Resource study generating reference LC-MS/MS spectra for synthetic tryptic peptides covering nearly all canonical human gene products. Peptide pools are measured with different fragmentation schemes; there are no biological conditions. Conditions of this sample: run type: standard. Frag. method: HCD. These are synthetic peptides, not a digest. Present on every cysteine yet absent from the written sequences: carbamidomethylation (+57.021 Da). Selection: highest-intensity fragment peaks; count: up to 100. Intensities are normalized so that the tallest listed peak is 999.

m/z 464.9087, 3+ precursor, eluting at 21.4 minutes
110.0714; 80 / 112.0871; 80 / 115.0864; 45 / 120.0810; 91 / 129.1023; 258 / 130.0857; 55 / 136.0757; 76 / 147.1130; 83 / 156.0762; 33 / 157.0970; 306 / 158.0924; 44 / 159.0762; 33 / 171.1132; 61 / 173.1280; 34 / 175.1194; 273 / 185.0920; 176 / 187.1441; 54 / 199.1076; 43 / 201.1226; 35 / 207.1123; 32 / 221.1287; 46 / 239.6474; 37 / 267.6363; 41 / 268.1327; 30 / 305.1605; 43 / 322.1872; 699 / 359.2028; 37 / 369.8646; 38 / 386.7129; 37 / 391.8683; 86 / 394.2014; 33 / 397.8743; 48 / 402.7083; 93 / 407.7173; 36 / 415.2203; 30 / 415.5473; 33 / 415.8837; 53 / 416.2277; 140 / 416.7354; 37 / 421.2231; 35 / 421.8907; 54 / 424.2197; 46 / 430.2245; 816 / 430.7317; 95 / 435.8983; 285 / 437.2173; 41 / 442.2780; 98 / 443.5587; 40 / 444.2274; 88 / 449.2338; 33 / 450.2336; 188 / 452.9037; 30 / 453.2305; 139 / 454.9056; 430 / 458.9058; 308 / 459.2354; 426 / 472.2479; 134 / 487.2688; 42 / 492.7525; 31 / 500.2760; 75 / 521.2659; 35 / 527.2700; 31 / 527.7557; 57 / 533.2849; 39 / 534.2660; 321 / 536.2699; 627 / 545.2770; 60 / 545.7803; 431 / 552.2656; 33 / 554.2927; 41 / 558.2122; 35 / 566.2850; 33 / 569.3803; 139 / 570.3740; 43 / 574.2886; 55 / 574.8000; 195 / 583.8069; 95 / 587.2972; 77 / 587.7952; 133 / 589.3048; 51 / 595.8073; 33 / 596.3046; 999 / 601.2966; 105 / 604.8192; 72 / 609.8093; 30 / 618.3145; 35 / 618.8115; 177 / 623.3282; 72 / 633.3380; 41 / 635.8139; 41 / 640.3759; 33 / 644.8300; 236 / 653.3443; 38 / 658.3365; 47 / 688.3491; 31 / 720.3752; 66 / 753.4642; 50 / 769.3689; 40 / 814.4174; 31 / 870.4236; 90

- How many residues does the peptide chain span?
  Residues: 11.

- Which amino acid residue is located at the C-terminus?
  R, that is, arginine.

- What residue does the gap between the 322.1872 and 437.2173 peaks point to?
  A gap of 115.0301 fits aspartate (D), residue mass 115.0269.

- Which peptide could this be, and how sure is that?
  SPTFRNRPDFR
Conf.: 0.99

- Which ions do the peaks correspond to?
  - 112.0871: imm(R-NH3)
- 120.0810: imm(F)
- 157.0970: a2
- 158.0924: y1-NH3
- 171.1132: PT-CO internal
- 175.1194: y1
- 185.0920: b2
- 199.1076: PT internal
- 267.6363: y4(2+)
- 268.1327: b3-H2O
- 305.1605: y2-NH3
- 322.1872: y2
- 369.8646: y8(3+)
- 394.2014: y6-NH3(2+)
- 402.7083: y6(2+)
- 421.2231: b7-H2O(2+)
- 430.2245: b7(2+)
- 435.8983: y10(3+)
- 437.2173: y3
- 458.9058: precursor-H2O(3+)
- 459.2354: precursor-NH3(3+)
- 472.2479: y7-NH3(2+)
- 527.2700: b9-H2O(2+)
- 527.7557: b9-NH3(2+)
- 534.2660: y4
- 536.2699: b9(2+)
- 545.7803: y8-NH3(2+)
- 554.2927: y8(2+)
- 589.3048: b5
- 595.8073: y9-H2O(2+)
- 596.3046: y9-NH3(2+)
- 601.2966: b10-NH3(2+)
- 604.8192: y9(2+)
- 609.8093: b10(2+)
- 644.8300: y10-NH3(2+)
- 653.3443: y10(2+)